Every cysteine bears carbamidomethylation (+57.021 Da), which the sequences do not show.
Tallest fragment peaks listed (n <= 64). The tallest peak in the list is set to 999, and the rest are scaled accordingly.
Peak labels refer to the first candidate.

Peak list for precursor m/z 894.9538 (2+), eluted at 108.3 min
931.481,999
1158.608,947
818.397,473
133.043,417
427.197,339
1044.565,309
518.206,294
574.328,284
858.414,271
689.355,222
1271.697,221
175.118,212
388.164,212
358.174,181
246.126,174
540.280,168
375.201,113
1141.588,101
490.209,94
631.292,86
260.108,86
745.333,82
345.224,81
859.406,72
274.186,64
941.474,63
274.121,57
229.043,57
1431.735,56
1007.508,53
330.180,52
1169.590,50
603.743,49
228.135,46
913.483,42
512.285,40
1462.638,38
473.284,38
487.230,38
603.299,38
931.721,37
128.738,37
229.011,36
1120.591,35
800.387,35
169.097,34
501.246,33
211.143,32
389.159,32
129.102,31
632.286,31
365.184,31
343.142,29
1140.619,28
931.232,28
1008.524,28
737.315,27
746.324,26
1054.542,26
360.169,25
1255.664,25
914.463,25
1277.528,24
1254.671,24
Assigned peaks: [(175.12, "y1"), (274.19, "y2"), (345.22, "y3"), (473.28, "y4"), (574.33, "y5"), (689.36, "y6"), (818.40, "y7"), (931.48, "y8"), (1044.57, "y9"), (1158.61, "y10"), (1271.70, "y11"), (1431.74, "y12"), (358.17, "b3"), (518.21, "b4"), (631.29, "b5"), (745.33, "b6"), (858.41, "b7"), (800.39, "y7-H2O"), (914.46, "y8-NH3"), (1141.59, "y10-NH3"), (1254.67, "y11-NH3"), (330.18, "a3"), (490.21, "a4"), (228.14, "int IN"), (246.13, "int CI-CO"), (260.11, "int VC"), (274.12, "int CI"), (388.16, "int CIN"), (487.23, "int VCIN"), (501.25, "int CINI"), (133.04, "immonium C(cam)"), (1255.66, "y11-NH3 M+1")]
Proposed sequence: [-17.0265]-QFVCINILEDTQAVR
Confidence: 0.99
Modifications: cyclisation to pyroglutamate on the N-terminus
Formula: C78H125N21O25S
Theoretical neutral mass: 1787.8876 Da
Protein match: WD repeat-containing protein 47 (WDR47, O94967)
Taxon: Homo sapiens
Precursor neutral mass: 1787.893 Da
Order taken from the database: Q1-V3

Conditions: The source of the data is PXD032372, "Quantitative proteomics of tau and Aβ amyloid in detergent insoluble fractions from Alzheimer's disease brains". The sample was prepared from Homo sapiens. Sample conditions: material: frontal cortex; clinical group: Alzheimer's disease. The proteins underwent trypsin digestion. Peptides were fragmented with HCD and the spectra were recorded on Orbitrap Eclipse.